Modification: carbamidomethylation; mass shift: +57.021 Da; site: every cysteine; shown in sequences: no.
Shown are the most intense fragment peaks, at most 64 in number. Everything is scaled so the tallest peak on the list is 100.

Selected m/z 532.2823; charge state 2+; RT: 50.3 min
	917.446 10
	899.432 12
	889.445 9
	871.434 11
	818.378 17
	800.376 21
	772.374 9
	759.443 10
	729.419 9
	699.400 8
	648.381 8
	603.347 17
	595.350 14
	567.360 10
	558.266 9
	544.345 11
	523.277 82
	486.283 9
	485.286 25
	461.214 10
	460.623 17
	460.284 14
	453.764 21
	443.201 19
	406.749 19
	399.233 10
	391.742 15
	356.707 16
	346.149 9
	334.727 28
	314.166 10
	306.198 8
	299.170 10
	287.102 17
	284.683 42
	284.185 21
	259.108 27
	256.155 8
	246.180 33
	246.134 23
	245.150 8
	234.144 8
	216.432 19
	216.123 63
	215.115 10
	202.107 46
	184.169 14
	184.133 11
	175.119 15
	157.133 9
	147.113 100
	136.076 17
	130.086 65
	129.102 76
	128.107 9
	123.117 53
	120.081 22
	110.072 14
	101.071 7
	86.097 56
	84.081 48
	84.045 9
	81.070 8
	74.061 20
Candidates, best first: {"[Acetyl]-DFRPPYVK": "80%"}
Fragment assignments: 147.113 is y1 +K, 246.180 is y2 +V, 603.347 is y5 +PPY, 759.443 is y6 +R, 453.764 is y7(2+) +F, 461.214 is b3 +[Acetyl]-DFR, 558.266 is b4 +P, 818.378 is b6 +PY, 917.446 is b7 +V, 129.102 is y1-H2O, 130.086 is y1-NH3, 287.102 is b2-H2O, 443.201 is b3-H2O, 800.376 is b6-H2O, 899.432 is b7-H2O, 523.277 is precursor-H2O(2+), 84.081 is imm. K-NH3, 120.081 is imm. F, 136.076 is imm. Y

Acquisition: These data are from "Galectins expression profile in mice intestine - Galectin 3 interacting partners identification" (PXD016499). Species sampled: Mus musculus. Conditions of this sample: strain: C57BL/6; material: jejunum enterocytes. Enzyme: trypsin. Note that fragmentation was by HCD.